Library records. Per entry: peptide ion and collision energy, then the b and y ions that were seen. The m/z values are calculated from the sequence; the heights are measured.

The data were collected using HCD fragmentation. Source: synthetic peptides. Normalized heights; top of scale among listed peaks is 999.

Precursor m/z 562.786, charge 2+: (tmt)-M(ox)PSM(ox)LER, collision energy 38
175.119 999 y1
304.162 30 y2
377.206 320 b1
417.246 40 y3
474.258 170 b2
561.290 50 b3
564.281 40 y4
708.326 70 b4
748.366 190 y6
821.410 30 b5
950.452 20 b6

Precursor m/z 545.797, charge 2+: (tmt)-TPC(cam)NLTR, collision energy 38
175.119 849 y1
276.167 80 y2
331.218 719 b1
380.692 70 y6^2
389.251 50 y3
503.294 60 y4
588.301 210 b3
663.324 60 y5
702.344 569 b4
760.377 999 y6
815.428 220 b5
916.476 140 b6

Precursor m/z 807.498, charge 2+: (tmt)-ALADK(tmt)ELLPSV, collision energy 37
205.118 50 y2
301.207 100 b1
302.171 190 y3
414.291 70 b2
415.255 20 y4
479.310 40 b5^2
485.328 50 b3
543.832 559 b6^2
600.374 999 b7^2
656.916 649 b8^2
705.442 20 b9^2
748.958 40 b10^2
957.613 20 b5
1014.640 50 y7
1086.656 70 b6
1199.740 70 b7
1312.824 50 b8
1313.788 30 y10